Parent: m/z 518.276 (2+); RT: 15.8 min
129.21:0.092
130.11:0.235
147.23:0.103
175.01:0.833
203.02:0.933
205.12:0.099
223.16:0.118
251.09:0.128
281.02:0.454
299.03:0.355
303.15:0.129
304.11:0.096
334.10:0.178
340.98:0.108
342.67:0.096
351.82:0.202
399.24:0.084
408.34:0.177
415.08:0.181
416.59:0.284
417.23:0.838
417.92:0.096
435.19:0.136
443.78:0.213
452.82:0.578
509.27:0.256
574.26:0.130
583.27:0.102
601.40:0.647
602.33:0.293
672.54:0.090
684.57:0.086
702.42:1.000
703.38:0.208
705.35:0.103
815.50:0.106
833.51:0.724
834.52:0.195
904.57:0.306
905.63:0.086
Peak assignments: 147.23 -> y1+ +K | 303.15 -> y2+ +R | 601.40 -> y5+ +GQI | 702.42 -> y6+ +T | 351.82 -> y6++ | 833.51 -> y7+ +M | 904.57 -> y8+ +A | 452.82 -> y8++ | 203.02 -> b2+ +MA | 334.10 -> b3+ +M | 435.19 -> b4+ +T | 129.21 -> y1-H2O+ | 130.11 -> y1-NH3+ | 399.24 -> y3-NH3+ | 815.50 -> y7-H2O+ | 175.01 -> a2+ | 705.35 -> a7+ | 417.23 -> y7++ or b4-H2O+ | 509.27 -> precursor-H2O++ | 602.33 -> y5+ iso1 | 703.38 -> y6+ iso1 | 834.52 -> y7+ iso1 | 905.63 -> y8+ iso1
Leading candidate: MAMTGQIRK
Probability: 0.99
Modified residues: none
Formula: C42H78N14O12S2
Explained intensity: 75%
Cleavages seen: 6 of 8
From protein: Fructose-1,6-bisphosphate aldolase (fba, A0A1S1NYK5)
Organism: Methylorubrum extorquens
Precursor neutral mass: 1034.537 Da
Order not fixed by the main ion series: G5-I7

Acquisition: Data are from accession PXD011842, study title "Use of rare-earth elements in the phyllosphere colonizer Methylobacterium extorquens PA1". The sample under study is from Methylorubrum extorquens PA1. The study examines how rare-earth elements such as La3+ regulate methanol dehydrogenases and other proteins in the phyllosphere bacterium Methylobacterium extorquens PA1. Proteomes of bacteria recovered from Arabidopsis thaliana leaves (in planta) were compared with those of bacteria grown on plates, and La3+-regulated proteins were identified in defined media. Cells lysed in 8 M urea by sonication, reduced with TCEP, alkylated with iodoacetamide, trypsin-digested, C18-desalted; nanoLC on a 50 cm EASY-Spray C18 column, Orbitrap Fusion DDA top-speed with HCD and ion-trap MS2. Sample details: strain: PA1; material: bacterial cells. The digest was prepared with trypsin. Precursors were fragmented using HCD; instrument: Orbitrap Fusion. Fragments were measured at unit resolution, so match them within 0.5 m/z.